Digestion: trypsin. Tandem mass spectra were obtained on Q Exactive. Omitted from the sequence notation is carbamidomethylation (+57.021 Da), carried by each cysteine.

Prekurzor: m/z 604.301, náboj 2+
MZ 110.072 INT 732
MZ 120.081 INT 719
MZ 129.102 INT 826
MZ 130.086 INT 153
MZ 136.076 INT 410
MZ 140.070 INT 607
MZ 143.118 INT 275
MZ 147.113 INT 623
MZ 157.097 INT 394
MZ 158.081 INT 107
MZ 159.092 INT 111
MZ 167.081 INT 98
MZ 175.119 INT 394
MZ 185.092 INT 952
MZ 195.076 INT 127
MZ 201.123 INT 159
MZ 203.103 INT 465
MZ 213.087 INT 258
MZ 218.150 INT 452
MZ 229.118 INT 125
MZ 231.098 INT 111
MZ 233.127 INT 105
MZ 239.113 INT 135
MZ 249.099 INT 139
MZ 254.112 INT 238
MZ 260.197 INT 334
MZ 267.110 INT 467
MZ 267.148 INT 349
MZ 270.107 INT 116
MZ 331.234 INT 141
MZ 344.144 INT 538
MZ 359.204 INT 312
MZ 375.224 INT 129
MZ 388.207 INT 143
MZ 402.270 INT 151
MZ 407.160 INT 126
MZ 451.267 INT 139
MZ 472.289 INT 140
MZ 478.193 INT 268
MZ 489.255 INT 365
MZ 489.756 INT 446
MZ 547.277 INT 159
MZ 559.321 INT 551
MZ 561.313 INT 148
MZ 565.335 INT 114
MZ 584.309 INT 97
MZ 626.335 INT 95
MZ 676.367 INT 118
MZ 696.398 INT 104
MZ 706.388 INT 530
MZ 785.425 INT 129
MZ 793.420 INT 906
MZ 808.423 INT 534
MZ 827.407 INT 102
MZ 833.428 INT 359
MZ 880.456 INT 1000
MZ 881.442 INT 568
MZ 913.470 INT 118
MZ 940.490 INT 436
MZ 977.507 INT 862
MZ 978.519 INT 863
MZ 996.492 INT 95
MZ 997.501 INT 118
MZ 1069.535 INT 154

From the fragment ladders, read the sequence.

Charge 2+ and m/z 604.301 put the neutral mass of the precursor at 1206.587 Da.

y ladder from the C-terminus, baseline water + proton = 19.018:
y1 175.119: +156.101 = R
y3 359.204: +184.085 = possibly P + S (order not shown)
y4 472.289: +113.085 = L/I
y5 559.321: +87.032 = S
y6 706.388: +147.067 = F
y7 793.420: +87.032 = S
y8 880.456: +87.036 = S
y9 977.507: +97.051 = P
From the last y ion to the whole peptide (MH+): 230.09 = possibly E + T (order not shown)

Result: <230.09>PSSFSL<184.085>R, incomplete where a mass is shown. L = Leu or Ile.

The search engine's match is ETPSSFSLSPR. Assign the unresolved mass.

Gap 230.09 -> ET (230.090)
Gap 184.085 -> SP (184.085)
Calculated mass 1206.588 Da; observed 1206.587 Da.

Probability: 99%
Fragment ions: 120.081 = imm F, 175.119 = y1, 203.103 = a2, 213.087 = b2-18, 231.098 = b2, 359.204 = y3, 388.207 = y7-18^2, 472.289 = y4, 489.255 = y9^2, 489.756 = y9^2 13C, 559.321 = y5, 706.388 = y6, 793.420 = y7, 880.456 = y8, 977.507 = y9, 978.519 = y9 13C
Another precursor seems to contribute: ETGLDQYAIAK/2 at m/z 604.81, with 147.113 = y1, 218.150 = y2, 331.234 = y3, 402.270 = y4, 565.335 = y5, 808.423 = y7